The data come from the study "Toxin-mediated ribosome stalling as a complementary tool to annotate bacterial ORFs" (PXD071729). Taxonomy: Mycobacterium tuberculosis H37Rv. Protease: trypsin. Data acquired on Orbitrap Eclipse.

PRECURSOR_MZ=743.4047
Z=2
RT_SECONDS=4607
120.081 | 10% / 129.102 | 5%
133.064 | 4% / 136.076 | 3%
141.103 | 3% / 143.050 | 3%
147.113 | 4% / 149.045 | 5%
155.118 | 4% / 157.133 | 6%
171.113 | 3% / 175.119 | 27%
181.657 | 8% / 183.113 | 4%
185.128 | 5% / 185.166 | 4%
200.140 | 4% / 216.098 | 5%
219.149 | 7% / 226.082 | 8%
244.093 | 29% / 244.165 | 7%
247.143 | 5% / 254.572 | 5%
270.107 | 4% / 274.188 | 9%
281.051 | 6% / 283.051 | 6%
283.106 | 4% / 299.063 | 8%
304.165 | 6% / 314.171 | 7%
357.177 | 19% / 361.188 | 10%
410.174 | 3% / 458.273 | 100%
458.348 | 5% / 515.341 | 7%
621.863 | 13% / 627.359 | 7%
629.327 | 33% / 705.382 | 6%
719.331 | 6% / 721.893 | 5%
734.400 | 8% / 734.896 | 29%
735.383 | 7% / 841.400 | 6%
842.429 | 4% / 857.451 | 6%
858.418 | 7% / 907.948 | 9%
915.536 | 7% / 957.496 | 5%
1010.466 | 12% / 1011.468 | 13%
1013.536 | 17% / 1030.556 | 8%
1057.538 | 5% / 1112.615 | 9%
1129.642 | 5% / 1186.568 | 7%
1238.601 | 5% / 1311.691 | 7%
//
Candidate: NELVDGTIEAIRR - near certain
Modifications: none; Calculated monoisotopic mass: 1484.7947 Da; Precursor mass error: +0.1 ppm; Matched intensity: 54%; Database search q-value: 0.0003; Protein: Uncharacterized HTH-type transcriptional regulator Rv0472c (Rv0472c, P9WMD9)
Assigned peaks: {"157.133": "int(AI-CO)", "175.119": "y1", "185.128": "int(AI)", "216.098": "a2", "226.082": "b2-H2O", "244.093": "b2", "314.171": "int(IEA)", "357.177": "b3", "458.273": "y8^2+", "515.341": "y4", "621.863": "y11^2+", "627.359": "y5-NH3", "734.400": "precursor-H2O^2+", "734.896": "precursor-NH3^2+", "842.429": "b8", "915.536": "y8", "1013.536": "y9-NH3", "1030.556": "y9", "1112.615": "y10-NH3", "1129.642": "y10", "1311.691": "b12"}